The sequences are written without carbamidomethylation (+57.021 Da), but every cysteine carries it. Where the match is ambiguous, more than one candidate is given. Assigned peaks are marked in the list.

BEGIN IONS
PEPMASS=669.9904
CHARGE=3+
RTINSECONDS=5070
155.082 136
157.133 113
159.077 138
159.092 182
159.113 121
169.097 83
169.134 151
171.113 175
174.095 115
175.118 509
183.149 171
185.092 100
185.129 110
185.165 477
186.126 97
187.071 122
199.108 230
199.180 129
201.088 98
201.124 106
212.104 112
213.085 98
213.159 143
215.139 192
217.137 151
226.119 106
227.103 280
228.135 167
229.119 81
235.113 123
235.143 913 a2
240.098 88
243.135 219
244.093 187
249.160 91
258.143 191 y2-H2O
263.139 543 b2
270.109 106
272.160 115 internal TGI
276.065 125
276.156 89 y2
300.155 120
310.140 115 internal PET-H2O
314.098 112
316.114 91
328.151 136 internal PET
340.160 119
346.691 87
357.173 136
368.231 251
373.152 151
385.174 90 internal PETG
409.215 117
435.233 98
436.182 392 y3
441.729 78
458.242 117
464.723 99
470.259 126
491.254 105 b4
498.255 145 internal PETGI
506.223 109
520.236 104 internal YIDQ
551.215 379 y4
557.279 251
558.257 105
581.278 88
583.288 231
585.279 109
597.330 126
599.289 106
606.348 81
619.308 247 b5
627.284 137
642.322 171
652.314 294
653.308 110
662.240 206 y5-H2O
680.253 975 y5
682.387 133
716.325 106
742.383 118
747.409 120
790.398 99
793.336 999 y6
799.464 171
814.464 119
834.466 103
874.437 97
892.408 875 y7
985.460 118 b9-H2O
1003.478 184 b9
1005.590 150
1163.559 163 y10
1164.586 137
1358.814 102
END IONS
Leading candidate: VYIDQPETGIVIEDCEK
Probability: 99%
PTMs: only the fixed ones
Molecular formula: C87H138N20O32S
Monoisotopic mass: 2006.9507 Da
Matched intensity: 40%
Bonds covered: 11 of 16
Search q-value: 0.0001
Taxon: Cupriavidus metallidurans
Precursor neutral mass: 2006.949 Da

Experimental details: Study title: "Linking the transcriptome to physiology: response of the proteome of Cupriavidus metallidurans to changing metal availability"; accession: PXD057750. Source organism: Cupriavidus metallidurans CH34. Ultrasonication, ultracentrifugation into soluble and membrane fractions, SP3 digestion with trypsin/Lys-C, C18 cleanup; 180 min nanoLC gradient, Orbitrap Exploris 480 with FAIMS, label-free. Sample conditions: medium: Tris-buffered mineral salt medium with sodium gluconate. Enzyme used for proteolysis: trypsin. Instrument: Orbitrap Exploris 480 (fragmentation by HCD).